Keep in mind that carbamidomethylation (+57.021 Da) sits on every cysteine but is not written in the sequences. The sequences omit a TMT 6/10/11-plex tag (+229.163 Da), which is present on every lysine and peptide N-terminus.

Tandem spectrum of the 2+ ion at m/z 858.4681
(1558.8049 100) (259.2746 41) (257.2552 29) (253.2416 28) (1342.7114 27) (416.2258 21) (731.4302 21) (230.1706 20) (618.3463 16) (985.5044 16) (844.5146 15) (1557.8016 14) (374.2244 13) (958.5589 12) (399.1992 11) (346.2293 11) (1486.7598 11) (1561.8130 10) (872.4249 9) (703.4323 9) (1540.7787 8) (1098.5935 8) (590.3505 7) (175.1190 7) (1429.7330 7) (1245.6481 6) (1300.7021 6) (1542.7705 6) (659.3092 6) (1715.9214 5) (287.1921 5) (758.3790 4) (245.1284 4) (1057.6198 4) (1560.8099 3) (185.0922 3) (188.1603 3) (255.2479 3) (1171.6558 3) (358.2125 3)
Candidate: GSPFLLNVGGEPSGR (99%)
Mods: only the fixed ones | Formula: C73[13C]4H123N20[15N]O23 | Precursor mass error: +0.7 ppm | Cleavages seen: 11 of 14 | Protein: Filamin (MGAL_10B076693, A0A8B6H907) | Measured neutral mass: 1714.922 Da | Order not shown by the fragments: P12-G14
Matched peaks: 175.1190 y1, 185.0922 internal SP, 230.1706 intact tag, 245.1284 internal PF, 287.1921 b1, 346.2293 a2, 358.2125 internal PFL, 374.2244 b2, 399.1992 y4-NH3, 416.2258 y4, 590.3505 a4, 618.3463 b4, 659.3092 y7, 703.4323 a5, 731.4302 b5, 758.3790 y8, 844.5146 b6, 872.4249 y9, 958.5589 b7, 985.5044 y10, 1057.6198 b8, 1098.5935 y11, 1171.6558 b10, 1245.6481 y12, 1300.7021 b11, 1342.7114 y13, 1429.7330 y14, 1715.9214 precursor

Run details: This sample is of Mytilus galloprovincialis origin. Sample conditions: run type: fraction series; material: gills; mixed conditions: control, solvent control (acetone) and TDCPP 10 µg/L at 7 and 28 days; extract: high pH reversed-phase peptide fraction; fraction: fraction 6. The proteins underwent trypsin digestion. Mass spectrometer used: LTQ Orbitrap Elite.